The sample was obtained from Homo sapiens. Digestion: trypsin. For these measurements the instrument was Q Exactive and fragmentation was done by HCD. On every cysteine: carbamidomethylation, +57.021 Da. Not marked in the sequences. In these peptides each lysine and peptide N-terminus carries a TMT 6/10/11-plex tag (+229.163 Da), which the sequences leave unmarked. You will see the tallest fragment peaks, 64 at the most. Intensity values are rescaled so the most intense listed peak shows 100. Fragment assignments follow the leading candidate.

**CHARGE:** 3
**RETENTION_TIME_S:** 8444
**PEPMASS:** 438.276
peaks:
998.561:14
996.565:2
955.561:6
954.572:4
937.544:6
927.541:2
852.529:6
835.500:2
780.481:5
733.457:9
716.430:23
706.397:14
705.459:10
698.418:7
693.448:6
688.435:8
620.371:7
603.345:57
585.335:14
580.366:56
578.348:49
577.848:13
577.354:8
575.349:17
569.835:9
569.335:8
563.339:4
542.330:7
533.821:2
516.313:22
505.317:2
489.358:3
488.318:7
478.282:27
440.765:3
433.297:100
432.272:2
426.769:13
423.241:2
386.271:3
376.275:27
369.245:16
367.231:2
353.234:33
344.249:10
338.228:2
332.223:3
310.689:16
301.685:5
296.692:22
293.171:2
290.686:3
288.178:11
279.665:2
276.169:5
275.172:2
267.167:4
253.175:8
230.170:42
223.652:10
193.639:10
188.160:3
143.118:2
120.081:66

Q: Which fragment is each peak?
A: 376.28 [y1], 433.30 [y2], 580.37 [y3], 290.69 [y3(2+)], 693.45 [y4], 780.48 [y5], 927.54 [y6], 386.27 [b1], 193.64 [b1(2+)], 620.37 [b3], 310.69 [b3(2+)], 733.46 [b4], 367.23 [b4(2+)], 440.77 [b5(2+)], 937.54 [b6], 563.34 [y3-NH3], 516.31 [b2-NH3], 603.35 [b3-NH3], 301.69 [b3-H2O(2+)], 716.43 [b4-NH3], 705.46 [a4], 432.27 [parent-H2O(3+)], 120.08 [F immonium], 230.17 [intact tag]

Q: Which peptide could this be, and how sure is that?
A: RFSLFGK
Certainty: good
Close rivals: n/a